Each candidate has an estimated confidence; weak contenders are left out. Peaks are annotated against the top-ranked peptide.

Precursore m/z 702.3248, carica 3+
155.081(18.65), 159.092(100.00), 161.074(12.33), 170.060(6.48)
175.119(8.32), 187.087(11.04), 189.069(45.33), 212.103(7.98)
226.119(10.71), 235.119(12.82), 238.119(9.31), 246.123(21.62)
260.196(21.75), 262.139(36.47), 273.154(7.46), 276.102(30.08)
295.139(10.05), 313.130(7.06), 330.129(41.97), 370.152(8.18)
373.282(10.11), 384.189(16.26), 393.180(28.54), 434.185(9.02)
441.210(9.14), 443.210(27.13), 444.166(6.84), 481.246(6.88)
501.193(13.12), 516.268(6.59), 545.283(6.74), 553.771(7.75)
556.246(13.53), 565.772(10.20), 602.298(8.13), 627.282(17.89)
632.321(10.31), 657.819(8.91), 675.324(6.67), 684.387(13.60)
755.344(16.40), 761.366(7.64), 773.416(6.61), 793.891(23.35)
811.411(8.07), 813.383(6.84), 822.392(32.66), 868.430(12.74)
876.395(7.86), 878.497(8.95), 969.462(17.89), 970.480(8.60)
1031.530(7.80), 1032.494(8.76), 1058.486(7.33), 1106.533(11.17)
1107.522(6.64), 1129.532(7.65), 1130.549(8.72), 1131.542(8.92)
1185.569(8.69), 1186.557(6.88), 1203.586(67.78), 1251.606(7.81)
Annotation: y(2) +DK = 262.139; y(3) +M = 393.180; y(4) +Y = 556.246; y(5) +A = 627.282; y(6) +Q = 755.344; y(7) +I = 868.430; y(8) +T = 969.462; y(9) +H = 1106.533; y(9)++ = 553.771; y(10) +P = 1203.586; y(10)++ = 602.298; y(14)++ = 793.891; y(15)++ +G = 822.392; b(2) +MG = 189.069; b(3) +S = 276.102; y(10)-H2O = 1185.569; y(10)-NH3 = 1186.557; y(11)-NH3++ = 657.819; y(15)-H2O++ = 813.383; b(4)-H2O = 444.166; b(5)-H2O = 501.193; a(2) = 161.074; int. GP = 155.081; int. GPG = 212.103; int. QP = 226.119; int. PH = 235.119; int. PGTQ = 384.189; imm W = 159.092
Putative peptide: MGSWGPGTQPHTIQAYMDK
Conf.: 99%
Other contenders: n/a
PTMs: none; Elemental formula: C92H137N25O28S2; Theoretical neutral mass: 2103.9506 Da; Mass error: +0.9 ppm; Intensity explained: 61%; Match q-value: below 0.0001; Protein's organism: Cupriavidus metallidurans; Measured neutral mass: 2103.953 Da; Order taken from the database: M1-G2, P6-Q9, D18-K19
Further peaks fit a co-eluting peptide: KVSVSDVGMAPGVDESPLC[Carbamidomethyl]R [z=3] - y(1) = 175.119; y(5) = 632.321; y(6) = 761.366; y(7) = 876.395; y(10) = 1129.532

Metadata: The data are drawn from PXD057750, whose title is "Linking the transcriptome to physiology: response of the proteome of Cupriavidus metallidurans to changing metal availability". Species of origin: Cupriavidus metallidurans CH34. Proteins were cut into peptides with trypsin. These are HCD spectra acquired on Orbitrap Exploris 480.